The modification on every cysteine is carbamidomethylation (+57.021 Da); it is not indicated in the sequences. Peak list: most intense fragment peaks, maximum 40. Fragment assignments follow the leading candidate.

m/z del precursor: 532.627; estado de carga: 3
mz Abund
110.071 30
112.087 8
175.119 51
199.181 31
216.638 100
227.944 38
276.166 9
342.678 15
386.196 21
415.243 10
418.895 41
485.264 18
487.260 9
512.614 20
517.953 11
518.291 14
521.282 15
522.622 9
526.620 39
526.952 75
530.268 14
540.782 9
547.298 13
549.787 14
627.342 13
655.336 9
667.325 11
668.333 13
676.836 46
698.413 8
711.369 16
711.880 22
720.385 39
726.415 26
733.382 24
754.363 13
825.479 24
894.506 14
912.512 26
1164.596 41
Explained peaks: 175.119 -> y1 +R, 216.638 -> y3^2 +TR, 547.298 -> y4 +D, 342.678 -> y5^2 +H, 386.196 -> y6^2 +S, 485.264 -> y8^2 +VV, 549.787 -> y9^2 +E, 418.895 -> y10^3 +R, 627.342 -> b5, 726.415 -> b6 +V, 825.479 -> b7 +V, 912.512 -> b8 +S, 1164.596 -> b10 +HD, 711.369 -> b12^2 +TR, 415.243 -> y3-17, 530.268 -> y4-17, 667.325 -> y5-17, 754.363 -> y6-17, 540.782 -> y9-18^2, 676.836 -> y11-17^2, 733.382 -> y12-17^2, 894.506 -> b8-18, 199.181 -> a2, 698.413 -> a6, 526.620 -> precursor-18^3, 526.952 -> precursor-17^3, 110.071 -> Imm-H, 112.087 -> Imm-R-17
Best match: LIDREVVSHDTRR
ID confidence: 99%
Close rivals: -
Modified residues: none; Molecular formula: C66H114N24O22; Theoretical neutral mass: 1594.8540 Da; Bonds covered: 9 of 12; Neutral mass: 1594.859 Da; Residues the ladder does not order: L1-D3, T11-R12

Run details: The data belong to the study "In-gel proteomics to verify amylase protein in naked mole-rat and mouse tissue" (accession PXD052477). Species listed for the study: Mus musculus and Heterocephalus glaber. Recorded for this sample: extract: in-gel tryptic digest. The protein sample was treated with trypsin for digestion. Instrument and fragmentation method: Orbitrap Exploris 480, HCD.